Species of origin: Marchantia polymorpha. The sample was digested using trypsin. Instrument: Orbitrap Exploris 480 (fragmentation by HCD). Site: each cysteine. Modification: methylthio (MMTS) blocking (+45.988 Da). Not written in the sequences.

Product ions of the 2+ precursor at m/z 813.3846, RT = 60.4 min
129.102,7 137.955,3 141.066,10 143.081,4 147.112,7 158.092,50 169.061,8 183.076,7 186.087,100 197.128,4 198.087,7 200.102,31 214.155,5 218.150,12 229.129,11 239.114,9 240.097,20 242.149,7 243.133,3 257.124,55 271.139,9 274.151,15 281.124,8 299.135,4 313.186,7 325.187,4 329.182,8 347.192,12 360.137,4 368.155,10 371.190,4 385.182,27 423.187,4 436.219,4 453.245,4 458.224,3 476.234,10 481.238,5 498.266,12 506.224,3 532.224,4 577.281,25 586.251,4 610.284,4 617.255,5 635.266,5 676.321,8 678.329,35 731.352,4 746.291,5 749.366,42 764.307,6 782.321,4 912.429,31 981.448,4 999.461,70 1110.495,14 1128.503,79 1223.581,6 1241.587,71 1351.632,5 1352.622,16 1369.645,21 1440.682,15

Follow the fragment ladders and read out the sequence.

Since the precursor at m/z 813.3846 has charge 2+, its neutral mass is 1624.755 Da.

We read the y series from the C-terminus, starting from water plus a proton (19.018):
y1 147.112: +128.094 = K
y2 218.150: +71.038 = A
y3 347.192: +129.042 = E
y4 476.234: +129.042 = E
y5 577.281: +101.047 = T
y6 678.329: +101.048 = T
y7 749.366: +71.037 = A
y8 912.429: +163.063 = Y
y9 999.461: +87.032 = S
y10 1128.503: +129.042 = E
y11 1241.587: +113.084 = L/I
y12 1369.645: +128.058 = Q
y13 1440.682: +71.037 = A
Last y ion to whole peptide (MH+): 185.08 = a gap consistent with A + N, or G + Q

b ions in order from the N-terminus, measured from a proton (1.007):
b2 186.087: +185.080 = a gap consistent with A + N, or G + Q
b3 257.124: +71.037 = A
b4 385.182: +128.058 = Q
b5 498.266: +113.084 = L/I

These steps get as far as <gap 185.080>AQLESYATTEEAK, leaving the gaps open. L = Leu or Ile.

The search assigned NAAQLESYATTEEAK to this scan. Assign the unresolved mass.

- NA: calculated 185.080, observed 185.080
Whole peptide: calculated 1624.758 Da, measured 1624.755.

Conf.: almost certain, 99%
Peak labels: y_1 (147.11) | y_2 (218.15) | y_3 (347.19) | y_4 (476.23) | y_5 (577.28) | y_6 (678.33) | y_7 (749.37) | y_8 (912.43) | y_9 (999.46) | y_10 (1128.50) | y_11 (1241.59) | y_12 (1369.65) | y_13 (1440.68) | b_2 (186.09) | b_3 (257.12) | b_4 (385.18) | b_5 (498.27) | y_1-H2O (129.10) | y_3-H2O (329.18) | y_4-H2O (458.22) | y_7-H2O (731.35) | y_9-H2O (981.45) | y_10-H2O (1110.50) | y_11-H2O (1223.58) | y_12-H2O (1351.63) | y_12-NH3 (1352.62) | y_12-H2O++ (676.32) | b_2-NH3 (169.06) | b_3-H2O (239.11) | b_3-NH3 (240.10) | b_4-NH3 (368.16) | b_5-NH3 (481.24) | b_6-NH3 (610.28) | a_2 (158.09) | a_3 (229.13) | int AA (143.08) | int AQ (200.10) | int QL-CO (214.16) | int QL (242.15) | int LE (243.13) | int AAQ (271.14) | int AQL (313.19) | int TEE (360.14) | int QLE (371.19) | int SYAT (423.19)